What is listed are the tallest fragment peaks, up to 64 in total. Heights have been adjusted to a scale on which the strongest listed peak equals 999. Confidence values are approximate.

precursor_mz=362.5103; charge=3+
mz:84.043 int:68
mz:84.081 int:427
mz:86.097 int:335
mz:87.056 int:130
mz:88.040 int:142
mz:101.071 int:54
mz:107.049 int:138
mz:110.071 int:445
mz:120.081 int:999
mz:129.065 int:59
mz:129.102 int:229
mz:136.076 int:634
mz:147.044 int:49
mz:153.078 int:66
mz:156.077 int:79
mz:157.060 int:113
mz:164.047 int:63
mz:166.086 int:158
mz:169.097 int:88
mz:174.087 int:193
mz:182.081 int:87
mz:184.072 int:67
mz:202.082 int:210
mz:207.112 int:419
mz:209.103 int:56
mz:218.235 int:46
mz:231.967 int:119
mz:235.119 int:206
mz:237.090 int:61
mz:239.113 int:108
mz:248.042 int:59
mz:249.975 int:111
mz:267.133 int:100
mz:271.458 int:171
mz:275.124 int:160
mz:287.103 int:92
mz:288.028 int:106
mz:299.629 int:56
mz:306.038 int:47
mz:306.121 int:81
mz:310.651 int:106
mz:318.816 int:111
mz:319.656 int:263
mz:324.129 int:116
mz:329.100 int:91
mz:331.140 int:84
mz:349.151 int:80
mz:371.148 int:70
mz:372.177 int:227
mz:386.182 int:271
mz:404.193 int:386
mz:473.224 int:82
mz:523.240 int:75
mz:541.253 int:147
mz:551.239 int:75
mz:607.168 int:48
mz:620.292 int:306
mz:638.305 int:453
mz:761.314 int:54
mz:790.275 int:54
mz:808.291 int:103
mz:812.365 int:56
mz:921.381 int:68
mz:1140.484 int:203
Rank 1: VNSFPHHTF, probability 98%
Elemental formula: C51H68N14O13
Calculated monoisotopic mass: 1084.5090 Da
Mass error: +0.0 ppm
Species: Homo sapiens
Measured neutral mass: 1084.509 Da
Order not fixed by the main ion series: V1-F4
Fragment assignments: y1+ at 166.086 | y2+ at 267.133 | y3+ at 404.193 | y4+ at 541.253 | y5+ at 638.305 | y5++ at 319.656 | y3-H2O+ at 386.182 | y4-H2O+ at 523.240 | y5-H2O+ at 620.292 | y5-H2O++ at 310.651 | int. NSF-H2O at 331.140 | int. NSF at 349.151 | int. PHH at 372.177 | int. PHHT at 473.224 | imm. N at 87.056 | imm. H at 110.071 | imm. F at 120.081

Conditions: The sample analysed here came from Homo sapiens. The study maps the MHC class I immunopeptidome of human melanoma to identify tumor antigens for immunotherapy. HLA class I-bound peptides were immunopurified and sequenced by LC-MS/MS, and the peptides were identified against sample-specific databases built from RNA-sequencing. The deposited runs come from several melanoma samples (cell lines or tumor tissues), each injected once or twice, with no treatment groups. Recorded for this sample: extract: MHC class I immunoprecipitated peptides. The workflow contained no protease digestion step. The spectra were recorded on orbitrap.